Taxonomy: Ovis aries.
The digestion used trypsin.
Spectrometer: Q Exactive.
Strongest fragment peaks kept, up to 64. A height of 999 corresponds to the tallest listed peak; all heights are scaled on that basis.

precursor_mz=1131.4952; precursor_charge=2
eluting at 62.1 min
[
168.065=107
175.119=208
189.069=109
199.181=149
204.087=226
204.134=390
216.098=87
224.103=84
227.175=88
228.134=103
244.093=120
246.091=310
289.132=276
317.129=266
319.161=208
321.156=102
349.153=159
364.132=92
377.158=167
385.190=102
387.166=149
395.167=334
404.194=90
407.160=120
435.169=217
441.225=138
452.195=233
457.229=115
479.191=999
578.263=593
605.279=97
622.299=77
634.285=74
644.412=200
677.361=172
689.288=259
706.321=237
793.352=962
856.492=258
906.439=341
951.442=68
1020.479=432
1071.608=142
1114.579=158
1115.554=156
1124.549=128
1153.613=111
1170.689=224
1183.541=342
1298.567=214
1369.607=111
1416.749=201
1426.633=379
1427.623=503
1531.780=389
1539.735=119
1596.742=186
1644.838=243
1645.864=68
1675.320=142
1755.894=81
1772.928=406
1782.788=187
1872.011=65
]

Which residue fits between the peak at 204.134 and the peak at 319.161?
The two peaks differ by 115.027; this matches aspartate (D), residue mass 115.027.

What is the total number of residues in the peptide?
It contains 22 residues.

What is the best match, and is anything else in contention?
MGGAYGEGLGADYNLSQVC(+57.02)DGK 99%

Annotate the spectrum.
189.07 b2, 204.13 y2, 216.10 int(SQ), 228.13 int(NL), 244.09 int(GEG), 246.09 b3, 289.13 a4, 317.13 b4, 319.16 y3, 349.15 int(GGAY), 479.19 y4, 578.26 y5, 689.29 y6-NH3, 706.32 y6, 793.35 y7, 906.44 y8, 1020.48 y9, 1183.54 y10, 1298.57 y11, 1369.61 y12, 1426.63 y13, 1596.74 y15, 1782.79 y17

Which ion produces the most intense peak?
Assignment for m/z 479.191: y4, i.e. the last 4 residues (CDGK), charge 1+.